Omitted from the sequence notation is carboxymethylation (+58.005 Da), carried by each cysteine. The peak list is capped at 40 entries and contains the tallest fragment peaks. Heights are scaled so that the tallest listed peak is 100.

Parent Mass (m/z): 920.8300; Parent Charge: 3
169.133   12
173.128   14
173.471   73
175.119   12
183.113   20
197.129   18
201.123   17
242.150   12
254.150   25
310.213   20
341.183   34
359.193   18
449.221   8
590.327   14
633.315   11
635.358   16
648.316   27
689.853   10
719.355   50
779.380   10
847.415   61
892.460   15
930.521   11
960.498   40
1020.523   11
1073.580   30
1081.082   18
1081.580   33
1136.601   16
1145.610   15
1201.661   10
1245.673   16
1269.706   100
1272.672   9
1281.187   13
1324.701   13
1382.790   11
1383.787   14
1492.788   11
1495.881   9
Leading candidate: ISASLQSQSPEHLLPVLIQAAQLCR [99%]
Mods: only the fixed ones; Calculated monoisotopic mass: 2759.4640 Da; Source protein: Signal recognition particle subunit SRP72 (SRP72, O76094); Protein positions: 326-350; Protein's organism: Homo sapiens; Neutral mass: 2759.468 Da; Order taken from the database: I1-S2, A3-S4, L5-Q6, S7-H12, P15-V16, A21-Q22, L23-C24
Fragment annotation:
ion	m/z
y11	1269.706
y7	847.415
y6	719.355
y8	960.498
b4-18	341.183
y19^2 M+1	1081.580
y9	1073.580
y5	648.316
b3-18	254.150
internal LPV	310.213
b2-18	183.113
y19^2	1081.082
internal PV	197.129
b4	359.193
b2	201.123
y11^2	635.358
y20-17^2	1136.601
a2	173.128
y12 M+1	1383.787
y1	175.119
internal LQ	242.150
internal PV-28	169.133
b12^2	633.315
y12	1382.790
y21^2	1201.661
b13^2	689.853
y13	1495.881
y3	449.221

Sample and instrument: Species sampled: Homo sapiens. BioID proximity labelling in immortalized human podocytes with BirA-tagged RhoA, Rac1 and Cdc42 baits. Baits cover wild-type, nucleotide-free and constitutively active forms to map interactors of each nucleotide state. Recorded for this sample: material: immortalized podocytes, streptavidin pulldown. The proteins had been digested by trypsin. Instrument for these spectra: Orbitrap Fusion.